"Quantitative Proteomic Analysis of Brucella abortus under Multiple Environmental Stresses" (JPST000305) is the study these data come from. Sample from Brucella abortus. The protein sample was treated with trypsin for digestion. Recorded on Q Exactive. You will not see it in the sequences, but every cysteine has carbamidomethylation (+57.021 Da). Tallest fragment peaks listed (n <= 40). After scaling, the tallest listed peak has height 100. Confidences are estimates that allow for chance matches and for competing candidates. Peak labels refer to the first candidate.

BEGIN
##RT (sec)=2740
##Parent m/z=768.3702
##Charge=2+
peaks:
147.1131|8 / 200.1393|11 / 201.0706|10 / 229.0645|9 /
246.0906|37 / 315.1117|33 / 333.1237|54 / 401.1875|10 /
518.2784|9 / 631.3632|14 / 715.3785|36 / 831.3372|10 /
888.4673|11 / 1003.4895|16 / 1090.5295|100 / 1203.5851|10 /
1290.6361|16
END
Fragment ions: y1 = 147.1131, y4 = 518.2784, y5 = 631.3632, y7 = 888.4673, y8 = 1003.4895, y9 = 1090.5295, y11 = 1290.6361, b2 = 246.0906, b3 = 333.1237, b2-NH3 = 229.0645, b3-H2O = 315.1117
Top candidate: MNSLSDEQLEEIK 99%
Calculated mass: 1534.7185 Da
Bond coverage: 8 of 12
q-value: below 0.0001
Residues the ladder does not order: M1-N2, E7-Q8, E10-I12